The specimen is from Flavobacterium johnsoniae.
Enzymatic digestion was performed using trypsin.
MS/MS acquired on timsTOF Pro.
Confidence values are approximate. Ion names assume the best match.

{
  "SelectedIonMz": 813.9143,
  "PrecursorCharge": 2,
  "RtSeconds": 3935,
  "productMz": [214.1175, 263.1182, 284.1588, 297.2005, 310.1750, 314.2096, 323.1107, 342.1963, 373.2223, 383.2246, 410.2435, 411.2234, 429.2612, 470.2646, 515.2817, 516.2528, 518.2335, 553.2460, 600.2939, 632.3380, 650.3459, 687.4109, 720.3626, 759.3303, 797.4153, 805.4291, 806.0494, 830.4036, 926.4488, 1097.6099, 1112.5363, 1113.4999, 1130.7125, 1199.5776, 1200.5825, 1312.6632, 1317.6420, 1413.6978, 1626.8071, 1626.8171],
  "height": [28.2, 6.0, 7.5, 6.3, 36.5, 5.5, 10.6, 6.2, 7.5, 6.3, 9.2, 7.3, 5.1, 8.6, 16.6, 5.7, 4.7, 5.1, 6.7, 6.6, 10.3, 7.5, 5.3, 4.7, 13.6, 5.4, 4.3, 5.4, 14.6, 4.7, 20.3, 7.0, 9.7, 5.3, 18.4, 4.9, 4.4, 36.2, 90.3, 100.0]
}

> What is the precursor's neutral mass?
1625.814 Da = 2 × (m/z − 1.00728).

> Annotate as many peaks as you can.
mz,ion
310.1750,y2 +YK
650.3459,y5 +PKD
797.4153,y6 +F
926.4488,y7 +E
1112.5363,y8 +W
1199.5776,y9 +S
600.2939,y9^2
1312.6632,y10 +L
1413.6978,y11 +T
214.1175,b2 +NV
515.2817,b5 +TLS
830.4036,b7 +WE
1317.6420,b11
632.3380,y5-18
410.2435,b4-18
411.2234,b4-17
1626.8071,p
373.2223,internal-FPK

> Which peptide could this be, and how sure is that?
#1 NVTLSWEFPKDYK [99%]

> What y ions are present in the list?
y2, y5, y6, y7, y8, y9, y10 and y11.

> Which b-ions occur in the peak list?
b2, b5, b7 and b11.